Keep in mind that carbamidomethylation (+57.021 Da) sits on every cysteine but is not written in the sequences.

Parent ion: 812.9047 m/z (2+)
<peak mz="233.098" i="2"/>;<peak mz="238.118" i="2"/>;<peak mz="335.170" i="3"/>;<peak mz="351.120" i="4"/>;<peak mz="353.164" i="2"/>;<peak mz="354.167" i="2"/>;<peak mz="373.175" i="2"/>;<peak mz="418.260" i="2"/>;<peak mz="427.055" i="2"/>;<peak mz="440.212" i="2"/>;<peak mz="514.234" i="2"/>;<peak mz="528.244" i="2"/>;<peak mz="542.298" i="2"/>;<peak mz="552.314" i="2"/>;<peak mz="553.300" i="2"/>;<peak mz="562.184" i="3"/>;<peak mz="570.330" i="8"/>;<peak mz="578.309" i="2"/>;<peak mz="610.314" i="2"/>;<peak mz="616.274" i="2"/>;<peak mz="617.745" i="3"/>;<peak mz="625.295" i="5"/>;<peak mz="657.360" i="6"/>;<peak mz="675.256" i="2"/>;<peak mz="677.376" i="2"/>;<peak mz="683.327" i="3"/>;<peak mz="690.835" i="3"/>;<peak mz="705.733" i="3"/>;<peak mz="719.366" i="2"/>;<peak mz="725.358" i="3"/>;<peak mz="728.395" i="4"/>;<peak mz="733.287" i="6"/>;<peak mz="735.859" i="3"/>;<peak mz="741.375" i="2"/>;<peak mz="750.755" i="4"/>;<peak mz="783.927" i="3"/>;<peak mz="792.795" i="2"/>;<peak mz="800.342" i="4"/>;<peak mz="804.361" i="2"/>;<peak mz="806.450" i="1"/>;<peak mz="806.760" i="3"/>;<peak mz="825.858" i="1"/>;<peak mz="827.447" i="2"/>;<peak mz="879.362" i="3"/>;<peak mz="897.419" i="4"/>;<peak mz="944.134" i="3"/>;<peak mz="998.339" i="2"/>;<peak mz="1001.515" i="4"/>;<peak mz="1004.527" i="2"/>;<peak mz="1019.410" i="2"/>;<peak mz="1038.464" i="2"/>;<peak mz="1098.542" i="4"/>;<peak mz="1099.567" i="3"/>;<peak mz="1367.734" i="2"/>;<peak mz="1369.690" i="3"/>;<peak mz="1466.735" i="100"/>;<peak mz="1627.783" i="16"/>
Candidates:
* ASPPSSPCLASPGPTAK (confidence 99%)
Chemical formula: C69H113N19O24S | Precursor mass error: +1.3 ppm | Explained intensity: 54% | Bonds covered: 8 of 16 | Taxon: Mus musculus | Measured neutral mass: 1623.795 Da
Ion assignments: 238.12 [b3-H2O], 335.17 [b4-H2O], 440.21 [b5], 552.31 [y6-H2O], 553.30 [y6-NH3], 570.33 [y6], 657.36 [y7], 725.36 [y15-NH3++], 728.40 [y8], 897.42 [b9], 1001.52 [y10], 1098.54 [y11], 1369.69 [y14], 1466.74 [y15]

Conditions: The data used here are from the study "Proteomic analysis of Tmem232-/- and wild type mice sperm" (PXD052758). Species sampled: Mus musculus. Digestion was done with trypsin. The peptides were measured on timsTOF Pro. Where isotope peaks gave a fragment's charge, it was converted to its singly charged m/z.